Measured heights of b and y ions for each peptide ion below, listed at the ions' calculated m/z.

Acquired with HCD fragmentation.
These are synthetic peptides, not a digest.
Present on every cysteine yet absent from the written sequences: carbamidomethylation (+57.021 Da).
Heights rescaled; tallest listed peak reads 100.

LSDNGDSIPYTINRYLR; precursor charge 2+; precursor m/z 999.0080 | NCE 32
175.119 27 y1
201.123 5 b2
288.203 3 y2
316.150 1 b3
430.193 1 b4
451.266 6 y3
487.215 1 b5
598.333 27 y9++
602.242 4 b6
607.367 2 y4
654.875 6 y10++
689.274 3 b7
698.391 100 y11++
721.410 2 y5
755.904 2 y12++
802.358 2 b8
834.494 2 y6
841.436 72 y14++
898.950 5 y15++
942.466 5 y16++
1195.658 15 y9
1395.774 1 y11
1709.813 1 b15
1822.897 4 b16

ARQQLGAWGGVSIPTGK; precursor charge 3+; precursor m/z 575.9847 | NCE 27
147.113 10 y1
204.134 6 y2
228.146 2 b2
305.182 5 y3
327.688 3 b6++
351.213 3 y7++
356.204 2 b3
363.206 6 b7++
402.235 96 y4
456.246 19 b8++
484.263 11 b4
484.757 26 b9++
501.274 19 y10++
513.267 14 b10++
515.319 11 y5
562.802 4 b11++
565.304 1 y12++
597.347 11 b5
602.351 70 y6
606.318 4 b12++
654.368 22 b6
701.419 11 y7
711.386 2 b14++
725.405 100 b7
758.441 42 y8
815.462 83 y9
911.485 17 b8
968.506 6 b9
1001.541 11 y10
1025.528 17 b10
1072.579 2 y11
1129.600 4 y12
1211.628 1 b12

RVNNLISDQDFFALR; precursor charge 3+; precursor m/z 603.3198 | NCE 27
175.119 8 y1
242.635 3 b4++
288.203 6 y2
299.177 19 b5++
327.192 2 y5++
355.719 7 b6++
359.240 16 y3
370.220 3 b3
399.235 7 b7++
448.735 4 y7++
484.263 67 b4
506.309 32 y4
549.764 1 y9++
578.291 3 b10++
597.347 100 b5
653.377 34 y5
710.431 58 b6
768.404 38 y6
797.463 14 b7
896.462 16 y7
912.490 8 b8
1011.489 13 y8
1040.548 1 b9
1098.521 70 y9
1155.575 10 b10
1211.605 6 y10
1302.644 1 b11

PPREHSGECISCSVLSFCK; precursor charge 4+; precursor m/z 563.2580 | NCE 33
147.113 13 y1
271.126 1 y4++
307.143 41 y2
327.668 4 y5++
350.819 5 b9+++
417.524 21 b11+++
445.709 16 b8++
454.212 33 y3
525.725 100 b9++
541.244 69 y4
582.267 40 b10++
625.783 28 b11++
654.328 86 y5
705.798 12 b12++
749.314 24 b13++
753.396 10 y6
798.848 7 b14++
840.428 15 y7
890.411 6 b8
1000.459 5 y8
1087.491 2 y9

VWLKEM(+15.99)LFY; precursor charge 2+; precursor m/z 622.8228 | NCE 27
182.081 50 y1
286.155 84 b2
329.150 44 y2
399.239 12 b3
402.210 12 b6++
442.234 1 y3
458.752 28 b7++
527.334 1 b4
532.286 9 b8++
573.289 9 y8++
589.269 1 y4
656.377 4 b5
718.312 1 y5
803.412 24 b6
846.407 31 y6
916.496 94 b7
959.491 100 y7
1063.564 30 b8
1145.570 17 y8

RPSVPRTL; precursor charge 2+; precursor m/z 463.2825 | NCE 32
132.102 12 y1
233.150 16 y2
254.161 4 b2
269.161 2 b5++
341.193 2 b3
347.211 34 b6++
385.232 21 y7++
397.735 17 b7++
440.262 45 b4
486.303 16 y4
537.314 4 b5
585.372 7 y5
672.404 21 y6
769.457 100 y7

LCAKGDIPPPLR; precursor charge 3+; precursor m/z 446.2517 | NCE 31
175.119 12 y1
193.132 1 y3++
241.658 19 y4++
274.122 12 b2
288.203 2 y2
290.184 40 y5++
323.155 7 b6++
345.159 4 b3
385.256 33 y3
428.223 2 b8++
473.254 2 b4
482.309 100 y4
496.798 2 y9++
530.276 2 b5
532.317 1 y10++
579.361 55 y5
612.332 5 y11++
645.302 29 b6
692.445 3 y6
758.387 19 b7
864.494 4 y8